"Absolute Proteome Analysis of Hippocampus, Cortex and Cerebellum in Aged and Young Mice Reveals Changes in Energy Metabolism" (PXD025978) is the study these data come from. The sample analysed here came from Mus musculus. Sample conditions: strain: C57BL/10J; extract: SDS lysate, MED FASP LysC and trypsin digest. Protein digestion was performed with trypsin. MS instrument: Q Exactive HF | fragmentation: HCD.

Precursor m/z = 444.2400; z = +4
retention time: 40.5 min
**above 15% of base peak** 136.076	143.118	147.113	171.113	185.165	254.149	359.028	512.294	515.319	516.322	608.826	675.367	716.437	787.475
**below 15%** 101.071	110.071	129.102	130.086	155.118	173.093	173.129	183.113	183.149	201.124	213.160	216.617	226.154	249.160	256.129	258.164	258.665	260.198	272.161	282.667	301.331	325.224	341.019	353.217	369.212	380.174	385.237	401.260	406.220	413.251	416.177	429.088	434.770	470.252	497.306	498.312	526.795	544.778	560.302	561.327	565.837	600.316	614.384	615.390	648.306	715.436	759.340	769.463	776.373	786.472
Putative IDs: {"LRNQPIYIQYSNHK": "more likely than not"}
Ions assigned: 147.113 y1 | 648.306 y5 | 776.373 y6 | 512.294 b4 | 129.102 y1-H2O | 130.086 y1-NH3 | 759.340 y6-NH3 | 380.174 y6-NH3++ | 101.071 immonium Q | 110.071 immonium H | 136.076 immonium Y